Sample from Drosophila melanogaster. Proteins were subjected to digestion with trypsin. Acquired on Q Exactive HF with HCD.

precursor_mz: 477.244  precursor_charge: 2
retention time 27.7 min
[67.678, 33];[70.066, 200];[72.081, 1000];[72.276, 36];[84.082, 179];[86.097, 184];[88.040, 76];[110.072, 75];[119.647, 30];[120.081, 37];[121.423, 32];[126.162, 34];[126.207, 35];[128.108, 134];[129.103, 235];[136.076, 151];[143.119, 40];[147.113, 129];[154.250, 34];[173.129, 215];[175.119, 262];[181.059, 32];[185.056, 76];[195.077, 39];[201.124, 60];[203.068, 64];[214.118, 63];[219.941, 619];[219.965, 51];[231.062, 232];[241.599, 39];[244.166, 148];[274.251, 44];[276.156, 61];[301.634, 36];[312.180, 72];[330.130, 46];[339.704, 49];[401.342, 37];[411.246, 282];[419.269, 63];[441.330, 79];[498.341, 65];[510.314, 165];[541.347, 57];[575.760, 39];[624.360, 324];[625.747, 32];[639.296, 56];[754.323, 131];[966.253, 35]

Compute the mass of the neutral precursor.
Neutral mass = 2 × (m/z − 1.00728) = 952.473 Da.

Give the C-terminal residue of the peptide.
R, arginine.

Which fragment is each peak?
72.081 → immonium V
88.040 → a1
110.072 → immonium H
175.119 → y1
203.068 → a2
214.118 → int. VN
231.062 → b2
312.180 → y2
330.130 → b3
411.246 → y3
510.314 → y4
624.360 → y5

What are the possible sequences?
DDVNVVHR
Posterior probability: 99%